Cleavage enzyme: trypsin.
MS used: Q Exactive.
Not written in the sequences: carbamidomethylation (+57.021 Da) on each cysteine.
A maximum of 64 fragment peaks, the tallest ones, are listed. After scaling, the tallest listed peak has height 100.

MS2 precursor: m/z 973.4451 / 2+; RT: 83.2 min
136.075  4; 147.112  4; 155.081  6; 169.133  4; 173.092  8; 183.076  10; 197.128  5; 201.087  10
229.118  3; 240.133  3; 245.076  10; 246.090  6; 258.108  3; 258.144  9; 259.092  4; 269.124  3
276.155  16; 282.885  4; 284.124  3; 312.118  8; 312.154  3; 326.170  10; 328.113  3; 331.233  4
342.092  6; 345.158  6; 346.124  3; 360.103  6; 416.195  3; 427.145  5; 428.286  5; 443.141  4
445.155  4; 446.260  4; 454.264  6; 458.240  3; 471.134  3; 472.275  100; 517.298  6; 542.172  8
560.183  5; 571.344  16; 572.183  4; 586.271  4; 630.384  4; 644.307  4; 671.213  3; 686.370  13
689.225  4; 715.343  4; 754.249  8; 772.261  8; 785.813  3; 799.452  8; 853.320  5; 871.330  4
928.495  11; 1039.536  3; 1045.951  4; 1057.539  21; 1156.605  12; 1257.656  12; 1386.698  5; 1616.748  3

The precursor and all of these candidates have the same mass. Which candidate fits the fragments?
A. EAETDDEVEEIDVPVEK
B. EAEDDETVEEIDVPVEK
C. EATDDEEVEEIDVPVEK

Choice B (EAEDDETVEEIDVPVEK).

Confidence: 99%
Fragment ions:
y1 147.112
y2 276.155
y4 472.275
y5 571.344
y6 686.370
y7 799.452
y8 928.495
y9 1057.539
y10 1156.605
y11 1257.656
y12 1386.698
y14 1616.748
b2 201.087
b4 445.155
b5 560.183
b6 689.225
y2-H2O 258.144
y4-H2O 454.264
y9-H2O 1039.536
b2-H2O 183.076
b3-H2O 312.118
b4-H2O 427.145
b5-H2O 542.172
b6-H2O 671.213
b7-H2O 772.261
b8-H2O 871.330
a2 173.092
internal-VP-CO 169.133
internal-VP 197.128
internal-VE 229.118
internal-ED 245.076
internal-EE 259.092
internal-DVP 312.154
internal-PVE 326.170
internal-DET-H2O 328.113
internal-EDD-H2O 342.092
internal-DET 346.124
internal-EDD 360.103